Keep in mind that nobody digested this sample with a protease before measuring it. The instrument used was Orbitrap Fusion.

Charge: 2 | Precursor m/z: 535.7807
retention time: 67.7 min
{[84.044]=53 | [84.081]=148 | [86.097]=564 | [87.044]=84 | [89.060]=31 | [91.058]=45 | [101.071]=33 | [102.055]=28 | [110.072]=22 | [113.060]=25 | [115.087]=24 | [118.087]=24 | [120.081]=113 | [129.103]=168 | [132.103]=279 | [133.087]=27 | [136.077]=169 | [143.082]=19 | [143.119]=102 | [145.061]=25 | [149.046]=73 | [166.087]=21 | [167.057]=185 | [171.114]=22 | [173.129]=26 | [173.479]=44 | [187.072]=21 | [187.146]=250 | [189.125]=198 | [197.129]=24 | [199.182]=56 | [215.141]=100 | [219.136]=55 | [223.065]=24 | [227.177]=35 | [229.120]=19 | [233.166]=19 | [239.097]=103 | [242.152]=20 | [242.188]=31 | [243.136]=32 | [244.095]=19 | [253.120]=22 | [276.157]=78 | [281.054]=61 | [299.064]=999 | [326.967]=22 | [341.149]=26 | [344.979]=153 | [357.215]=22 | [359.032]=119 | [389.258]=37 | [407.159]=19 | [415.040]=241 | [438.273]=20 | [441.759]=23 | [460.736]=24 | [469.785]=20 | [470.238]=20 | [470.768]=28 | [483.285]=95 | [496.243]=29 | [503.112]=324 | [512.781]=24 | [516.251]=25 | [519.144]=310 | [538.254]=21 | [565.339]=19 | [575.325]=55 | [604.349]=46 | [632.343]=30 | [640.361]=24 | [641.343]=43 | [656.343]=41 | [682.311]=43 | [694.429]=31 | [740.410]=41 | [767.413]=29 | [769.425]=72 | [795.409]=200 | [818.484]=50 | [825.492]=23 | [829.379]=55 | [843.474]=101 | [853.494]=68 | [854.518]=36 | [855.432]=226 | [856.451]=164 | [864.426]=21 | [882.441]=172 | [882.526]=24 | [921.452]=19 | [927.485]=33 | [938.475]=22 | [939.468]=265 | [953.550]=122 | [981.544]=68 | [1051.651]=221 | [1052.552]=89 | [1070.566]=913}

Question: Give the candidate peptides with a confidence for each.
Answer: KLFGEGYSGL
Estimated confidence: 99%

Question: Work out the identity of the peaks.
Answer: 1070.566: precursor, 86.097: immonium L/I, 132.103: y1, 939.468: b9, 795.409: b7, 189.125: y2, 882.441: b8, 136.077: immonium Y, 84.081: immonium K-NH3, 120.081: immonium F, 276.157: y3, 829.379: y8, 575.325: b5, 84.044: immonium E-H2O, 604.349: a6, 682.311: y7, 389.258: b3, 242.188: b2, 632.343: b6, 496.243: y5, 767.413: a7, 102.055: immonium E, 171.114: y2-H2O, 864.426: b8-H2O, 470.238: b9^2+, 407.159: internal-GEGY, 921.452: b9-H2O, 244.095: internal-GEG

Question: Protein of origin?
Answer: Amyloid protein-binding protein 2 (APPBP2, Q92624), residues 504 to 513.

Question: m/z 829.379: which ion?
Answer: At m/z 829.379: y8, corresponding to the last 8 residues (FGEGYSGL), charge 1+.

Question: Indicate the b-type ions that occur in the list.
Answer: b2, b3, b5, b6, b7, b8 and b9.